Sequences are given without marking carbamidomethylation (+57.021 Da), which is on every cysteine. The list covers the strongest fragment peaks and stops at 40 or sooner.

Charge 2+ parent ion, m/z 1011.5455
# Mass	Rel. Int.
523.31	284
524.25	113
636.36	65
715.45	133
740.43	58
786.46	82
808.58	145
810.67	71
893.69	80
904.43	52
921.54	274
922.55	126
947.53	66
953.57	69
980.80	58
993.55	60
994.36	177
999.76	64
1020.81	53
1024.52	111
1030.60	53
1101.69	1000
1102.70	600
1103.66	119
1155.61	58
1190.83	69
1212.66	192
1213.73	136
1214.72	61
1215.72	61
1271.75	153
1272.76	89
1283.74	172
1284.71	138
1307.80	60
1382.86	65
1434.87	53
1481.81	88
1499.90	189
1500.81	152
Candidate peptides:
- IIGLDQVAGMSETALPGAFK(+4) [90%]
Chemical formula: C90H144[2H]4N22O28S
Monoisotopic mass: 2021.0805 Da
Mass error: -2.0 ppm
Bond coverage: 8 of 19
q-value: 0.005
Stretches of unproven order: I1-Q6, S11-E12, T13-A14, P16-K20
Assigned peaks:
523.31 → y5
1212.66 → y12
1499.90 → b15
1283.74 → y13
1500.81 → b15 iso1
808.58 → y8
1284.71 → y13 iso1
1213.73 → y12 iso1
524.25 → y5 iso1
1024.52 → y10
1481.81 → b15-18
810.67 → b8
636.36 → y6
1382.86 → y14
1155.61 → y11

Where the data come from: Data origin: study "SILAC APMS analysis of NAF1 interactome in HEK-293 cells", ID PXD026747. Organism(s): Homo sapiens. Recorded for this sample: strain: Flp-In T-REx 293; material: cells; time: 3 h induction. The sample was digested using trypsin. Measured on LTQ Orbitrap Elite. The fragment scans are low resolution (about ±0.5 m/z).